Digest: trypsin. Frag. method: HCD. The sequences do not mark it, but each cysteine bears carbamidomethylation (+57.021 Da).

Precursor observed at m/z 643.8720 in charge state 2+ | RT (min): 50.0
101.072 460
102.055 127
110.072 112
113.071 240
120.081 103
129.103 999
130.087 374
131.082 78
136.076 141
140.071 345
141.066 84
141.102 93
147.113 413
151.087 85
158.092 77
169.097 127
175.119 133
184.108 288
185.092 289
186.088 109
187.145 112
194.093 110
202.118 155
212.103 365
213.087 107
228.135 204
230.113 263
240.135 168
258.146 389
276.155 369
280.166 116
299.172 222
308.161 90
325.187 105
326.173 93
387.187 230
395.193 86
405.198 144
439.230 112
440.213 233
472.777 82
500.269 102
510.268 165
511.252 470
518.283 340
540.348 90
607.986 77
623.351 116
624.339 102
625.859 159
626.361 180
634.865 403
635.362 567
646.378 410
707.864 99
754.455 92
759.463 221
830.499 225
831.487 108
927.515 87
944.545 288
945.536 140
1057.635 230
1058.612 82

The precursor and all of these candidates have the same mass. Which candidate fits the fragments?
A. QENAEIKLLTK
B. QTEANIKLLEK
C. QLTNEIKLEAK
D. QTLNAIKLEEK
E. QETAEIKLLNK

Answer D: QTLNAIKLEEK.

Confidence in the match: high, 99%
Fragment ions:
* 147.113 = y1+
* 276.155 = y2+
* 405.198 = y3+
* 518.283 = y4+
* 646.378 = y5+
* 759.463 = y6+
* 830.499 = y7+
* 944.545 = y8+
* 472.777 = y8++
* 1057.635 = y9+
* 230.113 = b2+
* 129.103 = y1-H2O+
* 130.087 = y1-NH3+
* 258.146 = y2-H2O+
* 387.187 = y3-H2O+
* 500.269 = y4-H2O+
* 927.515 = y8-NH3+
* 212.103 = b2-H2O+
* 213.087 = b2-NH3+
* 325.187 = b3-H2O+
* 326.173 = b3-NH3+
* 439.230 = b4-H2O+
* 440.213 = b4-NH3+
* 510.268 = b5-H2O+
* 511.252 = b5-NH3+
* 623.351 = b6-H2O+
* 624.339 = b6-NH3+
* 101.072 = a1+
* 202.118 = a2+
* 634.865 = precursor-H2O++
* 635.362 = precursor-NH3++
* 158.092 = internal-NA-CO
* 186.088 = internal-NA
* 228.135 = internal-LN
* 299.172 = internal-LNA
* 102.055 = immonium E